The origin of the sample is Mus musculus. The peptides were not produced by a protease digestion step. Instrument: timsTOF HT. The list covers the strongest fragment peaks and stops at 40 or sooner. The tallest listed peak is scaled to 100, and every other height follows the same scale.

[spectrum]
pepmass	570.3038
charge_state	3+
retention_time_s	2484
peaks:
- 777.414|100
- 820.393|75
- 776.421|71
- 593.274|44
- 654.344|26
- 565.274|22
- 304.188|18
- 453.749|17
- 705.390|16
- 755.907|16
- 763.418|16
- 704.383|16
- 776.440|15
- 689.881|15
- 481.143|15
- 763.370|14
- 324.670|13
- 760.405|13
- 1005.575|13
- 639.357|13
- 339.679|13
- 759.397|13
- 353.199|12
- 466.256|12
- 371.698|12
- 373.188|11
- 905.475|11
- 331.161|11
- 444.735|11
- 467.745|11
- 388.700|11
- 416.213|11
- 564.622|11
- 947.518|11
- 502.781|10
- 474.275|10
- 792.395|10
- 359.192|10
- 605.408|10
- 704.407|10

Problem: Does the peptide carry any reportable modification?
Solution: No, none to report.

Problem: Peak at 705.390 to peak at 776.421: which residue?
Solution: The peaks are 71.031 apart, matching alanine (A) with residue mass 71.037.

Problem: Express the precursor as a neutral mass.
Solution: Computed: 1707.890 Da. Method: (m/z − 1.00728) × 3.

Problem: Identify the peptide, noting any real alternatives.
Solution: SSRDFLGGLAFRVFH [99%]

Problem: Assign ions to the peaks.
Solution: y(5)+ at 705.390 | y(5)++ at 353.199 | y(6)+ at 776.421 | y(12)++ at 689.881 | b(5)+ at 593.274 | b(7)+ at 763.370 | b(8)+ at 820.393 | b(12)++ at 654.344 | b(14)++ at 777.414 | y(6)-NH3+ at 759.397 | b(7)-H2O++ at 373.188 | a(5)+ at 565.274 | a(8)+ at 792.395 | precursor-NH3+++ at 564.622

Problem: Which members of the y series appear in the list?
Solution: y5, y6 and y12.

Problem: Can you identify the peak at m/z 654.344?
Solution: The ion observed at m/z 654.344 is b(12)++. It represents the first 12 residues (SSRDFLGGLAFR), charge 2+.

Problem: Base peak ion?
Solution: Peak at m/z 777.414, assigned b(14)++: the first 14 residues (SSRDFLGGLAFRVF), charge 2+.